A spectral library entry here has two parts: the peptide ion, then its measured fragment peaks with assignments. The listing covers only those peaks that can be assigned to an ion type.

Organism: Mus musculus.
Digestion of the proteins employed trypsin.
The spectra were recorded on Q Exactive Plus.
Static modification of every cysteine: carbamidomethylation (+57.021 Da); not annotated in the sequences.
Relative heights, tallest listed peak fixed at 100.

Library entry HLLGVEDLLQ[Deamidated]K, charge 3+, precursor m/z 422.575
88.040 5 imm(D)
102.055 60 imm(E)
110.071 100 imm(H)
129.102 40 y1-H2O+
130.086 28 y1-NH3+
147.112 57 y1+
199.181 7 int LL-CO
201.123 24 int VE-CO
223.155 60 a2+
227.066 15 int ED-H2O
227.176 8 int LL
229.118 26 int VE
243.134 5 int LQ[Deamidated]
245.076 9 int ED
251.150 58 b2+
258.145 34 y2-H2O+
276.153 34 y2+
340.150 7 int EDL-H2O
346.222 22 b3-H2O+
358.160 8 int EDL
364.234 8 b3+
389.239 46 y3+
492.329 28 a5+
502.322 26 y4+
520.323 41 b5+
617.347 33 y5+
649.366 6 b6+
728.376 21 y6-H2O+
746.386 33 y6+
764.390 7 b7+
Probability: 99%